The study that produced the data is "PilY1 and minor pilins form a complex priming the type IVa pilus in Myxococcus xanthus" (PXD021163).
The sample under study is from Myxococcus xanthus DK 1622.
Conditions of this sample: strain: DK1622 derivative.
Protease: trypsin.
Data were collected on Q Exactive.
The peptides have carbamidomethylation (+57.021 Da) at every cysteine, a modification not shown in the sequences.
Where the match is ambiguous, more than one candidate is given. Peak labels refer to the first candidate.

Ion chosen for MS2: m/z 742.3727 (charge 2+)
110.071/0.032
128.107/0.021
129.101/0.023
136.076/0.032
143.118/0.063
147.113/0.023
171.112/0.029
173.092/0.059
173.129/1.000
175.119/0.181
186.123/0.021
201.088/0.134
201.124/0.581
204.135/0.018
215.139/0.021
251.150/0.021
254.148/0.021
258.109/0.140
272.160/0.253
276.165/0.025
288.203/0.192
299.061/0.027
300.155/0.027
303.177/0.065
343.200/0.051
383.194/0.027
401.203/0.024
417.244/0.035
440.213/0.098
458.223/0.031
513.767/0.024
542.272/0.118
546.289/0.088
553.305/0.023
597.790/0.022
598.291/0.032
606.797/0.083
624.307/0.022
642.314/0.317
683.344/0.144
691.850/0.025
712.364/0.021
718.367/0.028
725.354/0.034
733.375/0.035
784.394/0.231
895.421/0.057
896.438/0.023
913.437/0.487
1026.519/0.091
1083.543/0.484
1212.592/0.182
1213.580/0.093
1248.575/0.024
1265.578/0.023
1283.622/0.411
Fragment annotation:
175.119	y(1)+ +R
288.203	y(2)+ +L
417.244	y(3)+ +E
546.289	y(4)+ +E
683.344	y(5)+ +H
784.394	y(6)+ +T
913.437	y(7)+ +E
1026.519	y(8)+ +I
513.767	y(8)++
1083.543	y(9)+ +G
542.272	y(9)++
1212.592	y(10)+ +E
606.797	y(10)++
1283.622	y(11)+ +A
642.314	y(11)++
691.850	y(12)++ +V
201.124	b(2)+ +TV
272.160	b(3)+ +A
401.203	b(4)+ +E
458.223	b(5)+ +G
895.421	y(7)-H2O+
597.790	y(10)-H2O++
254.148	b(3)-H2O+
383.194	b(4)-H2O+
440.213	b(5)-H2O+
173.129	a(2)+
143.118	int(VA-CO)
171.112	int(VA)
173.092	int(AE-CO)
201.088	int(AE)
258.109	int(AEG)
300.155	int(VAE)
110.071	imm(H)
First choice: TVAEGIETHEELR 99%
Mods: none
Calculated monoisotopic mass: 1482.7314 Da
Precursor error: -0.4 ppm
Intensity explained: 89%
Neutral mass: 1482.731 Da
Order not shown by the fragments: none